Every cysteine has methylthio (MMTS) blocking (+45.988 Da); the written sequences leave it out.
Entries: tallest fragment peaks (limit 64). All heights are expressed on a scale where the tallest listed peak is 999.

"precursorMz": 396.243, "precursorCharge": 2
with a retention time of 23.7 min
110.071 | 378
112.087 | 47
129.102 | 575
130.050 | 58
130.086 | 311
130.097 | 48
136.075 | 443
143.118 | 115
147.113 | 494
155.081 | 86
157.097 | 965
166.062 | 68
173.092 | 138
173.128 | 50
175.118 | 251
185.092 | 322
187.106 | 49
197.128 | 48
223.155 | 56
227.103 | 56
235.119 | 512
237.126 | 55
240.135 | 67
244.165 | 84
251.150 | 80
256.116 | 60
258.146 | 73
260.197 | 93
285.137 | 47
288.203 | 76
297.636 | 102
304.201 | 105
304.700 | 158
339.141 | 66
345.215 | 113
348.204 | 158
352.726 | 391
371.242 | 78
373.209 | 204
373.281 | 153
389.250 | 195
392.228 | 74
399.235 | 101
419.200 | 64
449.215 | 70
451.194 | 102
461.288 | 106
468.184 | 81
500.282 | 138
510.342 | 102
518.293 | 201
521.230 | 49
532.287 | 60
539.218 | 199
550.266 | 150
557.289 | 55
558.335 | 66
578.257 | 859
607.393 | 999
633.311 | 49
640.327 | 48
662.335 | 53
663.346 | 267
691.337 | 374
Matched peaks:
607.39,y5
157.10,a2
129.10,y1-H2O
147.11,y1
352.73,y6(2+)
110.07,H immonium
185.09,b2
130.09,y1-NH3
348.20,internal PHL
373.28,y3
461.29,internal PHLI
304.20,y5(2+)
510.34,y4
260.20,y2
419.20,b4
532.29,b5
Sequence: SPPHLIK
Reliability: very strong
Could also be: nothing close
Modifications: none
Bond coverage: 6 of 6
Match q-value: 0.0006
Measured neutral mass: 790.471 Da
Order not shown by the fragments: none

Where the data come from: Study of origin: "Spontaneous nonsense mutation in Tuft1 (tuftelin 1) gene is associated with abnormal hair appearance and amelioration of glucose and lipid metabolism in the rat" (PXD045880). Sample origin: Rattus norvegicus. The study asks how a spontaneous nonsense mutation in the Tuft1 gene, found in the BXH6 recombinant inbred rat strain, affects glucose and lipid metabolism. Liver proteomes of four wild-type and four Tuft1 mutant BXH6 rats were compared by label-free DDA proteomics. Experimental condition: strain: BXH6 recombinant inbred; material: liver; genotype: wild type. The sample was digested using trypsin. Run on Orbitrap Exploris 480, fragmented with HCD.